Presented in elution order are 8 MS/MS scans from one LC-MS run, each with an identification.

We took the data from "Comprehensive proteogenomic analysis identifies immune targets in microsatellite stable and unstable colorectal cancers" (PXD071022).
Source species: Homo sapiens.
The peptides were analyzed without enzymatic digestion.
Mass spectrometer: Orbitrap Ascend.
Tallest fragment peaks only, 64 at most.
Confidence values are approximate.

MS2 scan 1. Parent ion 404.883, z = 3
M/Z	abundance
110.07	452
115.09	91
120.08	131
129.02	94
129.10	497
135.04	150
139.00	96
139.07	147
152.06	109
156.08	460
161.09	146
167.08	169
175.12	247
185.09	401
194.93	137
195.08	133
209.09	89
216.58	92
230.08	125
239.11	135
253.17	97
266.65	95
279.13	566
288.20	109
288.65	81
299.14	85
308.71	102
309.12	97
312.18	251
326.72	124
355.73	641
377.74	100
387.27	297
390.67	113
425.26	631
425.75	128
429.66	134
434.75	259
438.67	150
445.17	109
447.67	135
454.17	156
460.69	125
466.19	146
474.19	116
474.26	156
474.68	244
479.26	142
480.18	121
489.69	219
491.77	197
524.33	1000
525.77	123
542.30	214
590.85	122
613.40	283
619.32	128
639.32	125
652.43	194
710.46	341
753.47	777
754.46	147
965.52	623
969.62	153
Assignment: ETNDTKVLRH - 99%
Cleavages seen: 9 of 9
Source protein: Keratin, type I cytoskeletal 18 (KRT18, P05783)
Taxon: Homo sapiens
Order not shown by the fragments: none
Peak annotations:
  110.07 H immonium
  156.08 y1
  312.18 y2
  326.72 y5++
  425.26 y3
  425.75 y7-H2O++
  434.75 y7++
  491.77 y8++
  524.33 y4
  542.30 y9++
  652.43 y5
  753.47 y6
  965.52 y8-NH3

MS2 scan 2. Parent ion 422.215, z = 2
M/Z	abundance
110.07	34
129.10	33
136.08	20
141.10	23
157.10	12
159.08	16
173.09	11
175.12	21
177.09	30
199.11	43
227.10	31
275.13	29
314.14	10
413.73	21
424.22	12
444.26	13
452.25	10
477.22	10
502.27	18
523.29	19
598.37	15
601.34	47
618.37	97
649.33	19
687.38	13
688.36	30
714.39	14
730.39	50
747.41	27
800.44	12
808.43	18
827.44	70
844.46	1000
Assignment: APPSAVGSSA - 90%
Cleavages seen: 3 of 9
Order not shown by the fragments: A1-A5, G7-S8, S9-A10
Peak annotations:
  141.10 a2
  159.08 y2-H2O
  177.09 y2
  424.22 b5
  523.29 b6
  649.33 b8-H2O

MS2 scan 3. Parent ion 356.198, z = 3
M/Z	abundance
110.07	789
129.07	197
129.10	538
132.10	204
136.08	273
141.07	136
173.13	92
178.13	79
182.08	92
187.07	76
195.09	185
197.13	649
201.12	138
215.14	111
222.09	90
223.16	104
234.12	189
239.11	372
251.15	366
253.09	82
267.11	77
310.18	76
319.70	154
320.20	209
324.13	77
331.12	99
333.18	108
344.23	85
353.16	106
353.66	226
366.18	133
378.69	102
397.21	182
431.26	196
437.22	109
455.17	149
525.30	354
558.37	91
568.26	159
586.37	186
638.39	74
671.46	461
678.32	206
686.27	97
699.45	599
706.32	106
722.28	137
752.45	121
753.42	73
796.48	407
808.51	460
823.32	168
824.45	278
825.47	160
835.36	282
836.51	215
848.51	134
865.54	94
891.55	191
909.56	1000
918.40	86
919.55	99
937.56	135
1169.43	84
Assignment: EIADIKSKY - 90%
Cleavages seen: 7 of 8
Source protein: Early endosome antigen 1 (EEA1, Q15075)
Taxon: Homo sapiens
Order not shown by the fragments: E1-I2
Peak annotations:
  136.08 Y immonium
  182.08 y1
  215.14 a2
  310.18 y2
  319.70 y5++
  397.21 y3
  525.30 y4
  638.39 y5
  753.42 y6
  824.45 y7

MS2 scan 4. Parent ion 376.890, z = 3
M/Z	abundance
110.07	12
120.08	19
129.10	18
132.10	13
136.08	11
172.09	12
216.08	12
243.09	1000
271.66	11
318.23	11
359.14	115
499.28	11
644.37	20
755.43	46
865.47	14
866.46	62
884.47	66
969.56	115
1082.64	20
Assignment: HRYLGKEIL - 90%
Cleavages seen: 3 of 8
Source protein: Fc receptor-like protein 5 (FCRL5, Q96RD9)
Taxon: Homo sapiens
Order not shown by the fragments: H1-K6
Peak annotations:
  110.07 H immonium
  132.10 y1
  136.08 Y immonium
  271.66 y5-NH3++
  499.28 b8++
  755.43 b6
  866.46 b7-H2O
  884.47 b7

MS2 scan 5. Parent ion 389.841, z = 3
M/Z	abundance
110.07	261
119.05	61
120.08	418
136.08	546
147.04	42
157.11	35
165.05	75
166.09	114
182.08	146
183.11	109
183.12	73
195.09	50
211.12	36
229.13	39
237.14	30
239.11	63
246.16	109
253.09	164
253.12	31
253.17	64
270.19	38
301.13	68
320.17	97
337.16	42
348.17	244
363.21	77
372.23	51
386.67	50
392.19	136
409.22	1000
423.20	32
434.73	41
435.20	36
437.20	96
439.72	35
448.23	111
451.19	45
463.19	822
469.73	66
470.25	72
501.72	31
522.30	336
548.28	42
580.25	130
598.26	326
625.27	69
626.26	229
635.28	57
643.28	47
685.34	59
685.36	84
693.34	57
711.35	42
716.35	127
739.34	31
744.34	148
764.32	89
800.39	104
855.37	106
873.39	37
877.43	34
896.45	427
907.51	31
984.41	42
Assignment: THDRSFEEF - 95%
Cleavages seen: 4 of 8
Source protein: Engulfment and cell motility protein 1 (ELMO1, Q92556)
Taxon: Homo sapiens
Order not shown by the fragments: T1-H2, D3-F6
Peak annotations:
  110.07 H immonium
  120.08 F immonium
  166.09 y1
  211.12 a2
  239.11 b2
  437.20 b7++
  501.72 b8++
  580.25 b5-NH3
  716.35 a6
  744.34 b6
  855.37 b7-H2O
  873.39 b7
  984.41 b8-H2O

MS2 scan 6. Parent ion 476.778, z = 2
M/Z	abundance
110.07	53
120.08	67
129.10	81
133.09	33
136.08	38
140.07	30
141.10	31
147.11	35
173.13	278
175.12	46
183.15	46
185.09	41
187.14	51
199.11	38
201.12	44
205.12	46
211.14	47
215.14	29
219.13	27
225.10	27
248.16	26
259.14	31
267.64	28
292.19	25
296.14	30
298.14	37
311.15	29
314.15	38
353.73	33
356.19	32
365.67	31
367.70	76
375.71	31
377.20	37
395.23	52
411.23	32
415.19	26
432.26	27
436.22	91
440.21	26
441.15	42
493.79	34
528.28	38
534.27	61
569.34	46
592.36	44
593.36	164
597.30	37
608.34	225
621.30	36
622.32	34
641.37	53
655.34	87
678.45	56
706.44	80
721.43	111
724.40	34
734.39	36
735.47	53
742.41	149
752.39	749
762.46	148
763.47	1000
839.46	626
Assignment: IPTILTHSA - 99%
Cleavages seen: 7 of 8
Source protein: Mediator of RNA polymerase II transcription subunit 14 (MED14, O60244)
Taxon: Homo sapiens
Order not shown by the fragments: H7-S8
Peak annotations:
  110.07 H immonium
  183.15 a2
  211.14 b2
  296.14 y3-H2O
  314.15 y3
  411.23 y8-H2O++
  415.19 y4
  432.26 b8++
  528.28 y5
  641.37 y6
  724.40 y7-H2O
  742.41 y7
  839.46 y8

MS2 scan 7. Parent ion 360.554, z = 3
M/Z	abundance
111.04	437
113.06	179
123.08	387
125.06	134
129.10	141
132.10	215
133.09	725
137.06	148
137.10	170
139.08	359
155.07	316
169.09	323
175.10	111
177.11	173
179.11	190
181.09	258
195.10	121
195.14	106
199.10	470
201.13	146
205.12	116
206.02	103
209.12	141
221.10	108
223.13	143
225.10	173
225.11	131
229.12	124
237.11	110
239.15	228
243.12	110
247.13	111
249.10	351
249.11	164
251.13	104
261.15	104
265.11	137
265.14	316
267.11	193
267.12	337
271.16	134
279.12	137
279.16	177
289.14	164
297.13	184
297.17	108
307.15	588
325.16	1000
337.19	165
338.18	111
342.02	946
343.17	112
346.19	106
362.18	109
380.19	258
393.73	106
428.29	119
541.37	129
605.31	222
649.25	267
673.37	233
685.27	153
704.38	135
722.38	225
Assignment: EHLKDVILL - 90%
Cleavages seen: 4 of 8
Source protein: Transmembrane protein 208 (TMEM208, Q9BTX3)
Taxon: Homo sapiens
Order not shown by the fragments: E1-H2, K4-V6
Peak annotations:
  132.10 y1
  249.10 b2-H2O
  267.11 b2
  362.18 b3-H2O
  380.19 b3
  605.31 b5-H2O
  704.38 b6-H2O
  722.38 b6

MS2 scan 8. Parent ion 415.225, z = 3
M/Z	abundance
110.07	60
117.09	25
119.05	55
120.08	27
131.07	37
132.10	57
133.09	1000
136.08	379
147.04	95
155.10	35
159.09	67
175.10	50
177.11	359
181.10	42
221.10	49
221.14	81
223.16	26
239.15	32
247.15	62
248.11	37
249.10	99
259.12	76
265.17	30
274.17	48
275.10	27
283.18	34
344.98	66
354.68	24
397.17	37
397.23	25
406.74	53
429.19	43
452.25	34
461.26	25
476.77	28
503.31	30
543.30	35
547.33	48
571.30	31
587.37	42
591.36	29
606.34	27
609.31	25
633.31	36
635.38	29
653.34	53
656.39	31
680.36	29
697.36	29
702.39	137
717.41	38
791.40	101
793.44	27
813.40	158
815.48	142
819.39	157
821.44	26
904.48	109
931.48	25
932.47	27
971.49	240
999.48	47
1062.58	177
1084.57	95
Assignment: YQHIDRWLL - 99%
Cleavages seen: 7 of 8
Source protein: Eukaryotic translation initiation factor 3 subunit K (EIF3K, Q9UBQ5)
Taxon: Homo sapiens
Order not shown by the fragments: Y1-Q2
Peak annotations:
  110.07 H immonium
  132.10 y1
  136.08 Y immonium
  159.09 W immonium
  275.10 b2-NH3
  429.19 b3
  476.77 y7++
  571.30 internal IDRW
  587.37 y4
  702.39 y5
  813.40 b6
  815.48 y6
  971.49 a7
  999.48 b7
  1062.58 y8-H2O